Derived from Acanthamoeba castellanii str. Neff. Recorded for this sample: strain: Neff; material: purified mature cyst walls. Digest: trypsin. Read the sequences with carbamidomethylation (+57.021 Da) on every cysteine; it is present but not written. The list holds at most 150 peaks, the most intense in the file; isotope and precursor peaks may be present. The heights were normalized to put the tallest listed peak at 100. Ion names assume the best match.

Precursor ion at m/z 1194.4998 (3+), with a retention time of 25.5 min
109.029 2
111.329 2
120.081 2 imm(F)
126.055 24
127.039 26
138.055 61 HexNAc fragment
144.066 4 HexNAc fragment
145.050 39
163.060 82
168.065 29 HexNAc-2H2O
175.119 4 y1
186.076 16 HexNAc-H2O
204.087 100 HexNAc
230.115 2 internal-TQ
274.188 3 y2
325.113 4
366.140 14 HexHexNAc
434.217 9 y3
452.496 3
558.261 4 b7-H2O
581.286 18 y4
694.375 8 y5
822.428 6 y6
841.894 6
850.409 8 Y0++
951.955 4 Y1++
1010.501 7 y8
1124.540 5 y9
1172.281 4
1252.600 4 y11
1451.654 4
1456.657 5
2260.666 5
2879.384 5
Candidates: {"FTGAAGANSTQIFCVR with an N-glycan of about 1882 Da, composition not settled": "90%"}
Observed mass: 3580.478 Da